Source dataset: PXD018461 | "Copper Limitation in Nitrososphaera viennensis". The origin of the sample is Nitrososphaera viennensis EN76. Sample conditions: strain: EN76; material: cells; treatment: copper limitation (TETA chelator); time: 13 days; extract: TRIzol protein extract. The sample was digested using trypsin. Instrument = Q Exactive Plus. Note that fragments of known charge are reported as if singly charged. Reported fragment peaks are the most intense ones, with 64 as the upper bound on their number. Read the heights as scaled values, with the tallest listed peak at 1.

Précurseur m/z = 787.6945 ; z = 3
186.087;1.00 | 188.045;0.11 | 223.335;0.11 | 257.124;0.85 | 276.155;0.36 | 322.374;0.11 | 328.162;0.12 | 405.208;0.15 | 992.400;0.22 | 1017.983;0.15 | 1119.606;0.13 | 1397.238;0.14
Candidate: ANAAANKEAEEAAKEEEEAEEK (prob. 60%); alternatively another sequence or form (prob. 40%)
Fragment ions:
186.09 → b2+
257.12 → b3+
276.16 → y2+
328.16 → b4+
992.40 → y8+